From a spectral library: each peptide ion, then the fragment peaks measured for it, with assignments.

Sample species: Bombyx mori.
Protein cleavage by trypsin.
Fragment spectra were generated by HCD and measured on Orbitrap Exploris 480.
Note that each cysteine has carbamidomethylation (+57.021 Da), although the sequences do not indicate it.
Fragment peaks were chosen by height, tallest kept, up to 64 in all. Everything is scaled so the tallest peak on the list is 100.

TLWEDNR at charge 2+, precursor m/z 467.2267
101.07 [10]
112.09 [1] "R-NH3 immonium"
120.08 [3]
128.11 [1]
130.07 [2]
132.08 [3]
141.10 [2]
142.12 [3]
143.12 [5]
158.09 [2] "y1-NH3"
159.09 [27] "W immonium"
162.09 [3]
169.13 [1]
170.06 [9]
175.12 [6] "y1"
187.09 [2]
187.15 [100] "a2"
215.14 [9] "b2"
216.10 [1]
255.11 [1]
259.11 [1]
272.14 [5] "y2-NH3"
272.18 [1]
288.14 [1] "int(WE-CO)"
289.16 [36] "y2"
299.11 [1]
316.13 [1] "int(WE)"
351.65 [8] "y5-NH3^2"
370.14 [1]
387.17 [2] "y3-NH3"
404.19 [9] "y3"
414.13 [2]
515.22 [3] "y4-H2O"
516.22 [2]
533.23 [22] "y4"
557.34 [2]
588.24 [1]
656.42 [1]
684.28 [1]
685.27 [3]
701.30 [1] "y5-H2O"
702.29 [4] "y5-NH3"
718.33 [2]
719.32 [68] "y5"
743.45 [1]
832.40 [2] "y6"
Estimated probability: 99%

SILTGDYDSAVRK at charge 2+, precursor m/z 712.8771
152.11 [2]
159.08 [2] "int(TG)"
169.13 [2]
173.13 [100] "a2"
175.12 [5]
186.08 [3]
187.15 [11] "int(LT-CO)"
192.10 [2]
197.13 [3] "int(LT-H2O)"
199.18 [2]
201.12 [64] "b2"
204.09 [2]
210.03 [3]
215.14 [15] "int(LT)"
223.11 [3]
225.10 [2]
237.12 [3]
244.10 [3]
249.12 [2]
254.15 [2]
265.12 [2]
269.19 [2]
274.10 [5] "int(TGD)"
279.14 [2]
303.22 [4] "y2"
314.21 [12] "b3"
331.20 [7]
387.19 [5] "int(LTGD)"
402.29 [2] "y3"
415.26 [4] "b4"
419.73 [2] "y7^2"
428.29 [5]
432.26 [3]
454.31 [7]
473.32 [2] "y4"
505.75 [5] "y9^2"
547.28 [3]
556.28 [11] "y10^2"
558.30 [3]
560.36 [20] "y5"
561.26 [2]
593.31 [2]
603.82 [3] "y11-H2O^2"
611.36 [2]
611.85 [2]
612.82 [8] "y11^2"
675.39 [10] "y6"
695.35 [2]
710.36 [3]
750.38 [3]
768.39 [3]
838.45 [24] "y7"
882.40 [5]
953.48 [10] "y8"
983.45 [8]
993.47 [3] "y9-NH3"
1010.50 [45] "y9"
1093.54 [4] "y10-H2O"
1096.54 [4]
1111.55 [55] "y10"
1121.54 [2]
1206.62 [3] "y11-H2O"
1221.69 [2]
1224.63 [28] "y11"
Estimated probability: 99%